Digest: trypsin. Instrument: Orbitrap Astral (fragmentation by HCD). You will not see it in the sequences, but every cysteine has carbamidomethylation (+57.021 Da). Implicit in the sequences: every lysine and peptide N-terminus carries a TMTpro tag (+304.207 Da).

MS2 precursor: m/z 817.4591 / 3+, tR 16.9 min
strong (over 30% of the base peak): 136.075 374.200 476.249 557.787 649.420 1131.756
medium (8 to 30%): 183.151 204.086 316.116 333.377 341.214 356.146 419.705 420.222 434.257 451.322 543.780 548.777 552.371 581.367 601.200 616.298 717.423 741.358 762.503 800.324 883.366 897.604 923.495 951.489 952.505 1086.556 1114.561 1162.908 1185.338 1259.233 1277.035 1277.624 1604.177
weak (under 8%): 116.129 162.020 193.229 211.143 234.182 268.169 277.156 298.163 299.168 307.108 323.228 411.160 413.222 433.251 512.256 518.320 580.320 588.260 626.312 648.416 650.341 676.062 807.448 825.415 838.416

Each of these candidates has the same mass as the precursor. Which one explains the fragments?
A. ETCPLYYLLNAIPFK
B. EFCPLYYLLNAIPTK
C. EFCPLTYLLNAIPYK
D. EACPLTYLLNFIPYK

Choice B, EFCPLYYLLNAIPTK. Ion matches (b and y): 2 for A, 10 for B, 5 for C and 2 for D.

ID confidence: secure
Annotated peaks: 136.075 [imm Y], 434.257 [b1], 451.322 [y1], 552.371 [y2], 649.420 [y3], 741.358 [b3], 762.503 [y4], 838.416 [b4], 923.495 [a5], 951.489 [b5], 1114.561 [b6], 1277.624 [b7]